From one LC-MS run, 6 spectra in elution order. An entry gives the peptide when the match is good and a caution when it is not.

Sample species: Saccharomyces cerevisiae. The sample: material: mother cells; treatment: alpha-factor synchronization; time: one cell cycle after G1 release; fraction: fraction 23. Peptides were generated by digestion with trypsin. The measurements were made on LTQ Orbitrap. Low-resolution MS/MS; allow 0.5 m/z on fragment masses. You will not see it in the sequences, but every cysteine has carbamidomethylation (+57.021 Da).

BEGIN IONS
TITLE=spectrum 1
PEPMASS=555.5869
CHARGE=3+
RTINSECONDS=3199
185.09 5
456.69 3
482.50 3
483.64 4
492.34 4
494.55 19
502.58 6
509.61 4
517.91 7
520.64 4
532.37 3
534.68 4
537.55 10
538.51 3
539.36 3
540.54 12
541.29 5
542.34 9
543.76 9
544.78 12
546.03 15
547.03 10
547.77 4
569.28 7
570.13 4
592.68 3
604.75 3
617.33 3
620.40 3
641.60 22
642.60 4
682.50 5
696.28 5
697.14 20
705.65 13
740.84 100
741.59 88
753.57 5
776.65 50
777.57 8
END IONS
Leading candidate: IAAQCCHAALSCFR, 99%
Annotation: 740.84: y12²⁺; 776.65: y13²⁺; 641.60: y10²⁺; 494.55: y12³⁺; 705.65: y11²⁺; 569.28: y4; 682.50: y5; 185.09: b2; 753.57: y6; 492.34: b9²⁺; 456.69: b8²⁺

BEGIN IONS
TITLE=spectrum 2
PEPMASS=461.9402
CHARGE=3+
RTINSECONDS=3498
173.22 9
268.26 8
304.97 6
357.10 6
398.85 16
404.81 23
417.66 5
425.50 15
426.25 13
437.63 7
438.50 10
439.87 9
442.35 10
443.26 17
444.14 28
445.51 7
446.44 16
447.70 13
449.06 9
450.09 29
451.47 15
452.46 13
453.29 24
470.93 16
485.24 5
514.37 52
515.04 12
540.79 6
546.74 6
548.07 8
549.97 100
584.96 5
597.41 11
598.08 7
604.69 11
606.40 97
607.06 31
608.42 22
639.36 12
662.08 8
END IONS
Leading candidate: unidentified

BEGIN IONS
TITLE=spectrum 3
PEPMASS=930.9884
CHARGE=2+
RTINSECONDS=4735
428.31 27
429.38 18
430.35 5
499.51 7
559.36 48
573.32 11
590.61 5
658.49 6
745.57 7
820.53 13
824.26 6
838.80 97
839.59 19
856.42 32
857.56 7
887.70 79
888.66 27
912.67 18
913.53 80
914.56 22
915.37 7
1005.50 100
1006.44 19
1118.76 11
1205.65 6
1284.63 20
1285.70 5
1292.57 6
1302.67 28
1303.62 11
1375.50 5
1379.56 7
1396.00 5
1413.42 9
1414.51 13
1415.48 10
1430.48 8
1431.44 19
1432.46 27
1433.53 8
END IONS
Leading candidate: AIPSLSSSIPYSVPNSNK, 99%
Annotation: 1005.50: y9; 838.80: y16²⁺; 559.36: y5; 856.42: b9; 1302.67: b13; 1284.63: b13-H2O; 1006.44: y9 isotope; 1118.76: y10; 1303.62: b13 isotope; 745.57: y7; 1379.56: y13; 857.56: b9 isotope; 1205.65: y11; 1292.57: y12; 658.49: y6; 1285.70: b13-H2O isotope

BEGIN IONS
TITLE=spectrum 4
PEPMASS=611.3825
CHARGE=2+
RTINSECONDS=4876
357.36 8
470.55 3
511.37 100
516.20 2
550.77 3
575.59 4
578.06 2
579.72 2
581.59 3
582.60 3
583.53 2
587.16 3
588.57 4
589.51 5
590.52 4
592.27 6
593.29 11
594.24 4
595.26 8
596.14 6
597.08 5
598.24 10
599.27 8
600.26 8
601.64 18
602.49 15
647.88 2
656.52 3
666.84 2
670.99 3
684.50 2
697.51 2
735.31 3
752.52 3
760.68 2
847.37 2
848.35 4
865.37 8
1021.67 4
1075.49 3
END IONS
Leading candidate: LSPQVNLLPIK, 99%
Annotation: 511.37: y9²⁺; 357.36: y3; 1021.67: y9; 752.52: b7; 470.55: y4; 697.51: y6

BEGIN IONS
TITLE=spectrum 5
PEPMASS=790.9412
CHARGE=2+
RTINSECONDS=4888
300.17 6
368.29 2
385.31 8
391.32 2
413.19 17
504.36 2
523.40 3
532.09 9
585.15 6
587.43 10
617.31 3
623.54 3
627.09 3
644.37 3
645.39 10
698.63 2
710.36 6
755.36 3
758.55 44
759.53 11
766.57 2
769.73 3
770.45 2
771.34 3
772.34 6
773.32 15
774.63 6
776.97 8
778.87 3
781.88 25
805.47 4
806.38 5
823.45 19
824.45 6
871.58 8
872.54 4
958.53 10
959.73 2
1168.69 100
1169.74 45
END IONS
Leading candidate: GQNIPLSLPSSLAQR, 90%
Annotation: 1168.69: y11; 1169.74: y11 isotope; 758.55: y7; 781.88: prec-H2O²⁺; 823.45: b8; 413.19: b4; 759.53: y7 isotope; 958.53: y9; 871.58: y8; 385.31: a4; 824.45: b8 isotope; 710.36: b7; 300.17: b3; 806.38: b8-NH3; 805.47: b8-H2O; 872.54: y8 isotope; 644.37: y6-NH3; 698.63: y13²⁺

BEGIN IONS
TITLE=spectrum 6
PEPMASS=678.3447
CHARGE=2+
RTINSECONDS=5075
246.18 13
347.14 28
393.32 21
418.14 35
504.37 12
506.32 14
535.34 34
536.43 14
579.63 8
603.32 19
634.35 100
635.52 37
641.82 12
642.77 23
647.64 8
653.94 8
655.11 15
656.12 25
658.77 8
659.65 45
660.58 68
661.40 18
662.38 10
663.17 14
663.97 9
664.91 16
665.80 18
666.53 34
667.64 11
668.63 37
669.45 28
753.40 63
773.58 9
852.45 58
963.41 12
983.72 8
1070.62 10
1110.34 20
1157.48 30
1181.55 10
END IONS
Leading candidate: VVSSMVSCIFAR, 99%
Annotation: 753.40: y6; 852.45: y7; 666.53: y5; 1157.48: y10; 393.32: y3; 603.32: b6; 506.32: y4; 246.18: y2; 504.37: b5; 963.41: b9; 667.64: y5 isotope; 1070.62: y9; 1181.55: b11; 579.63: y10²⁺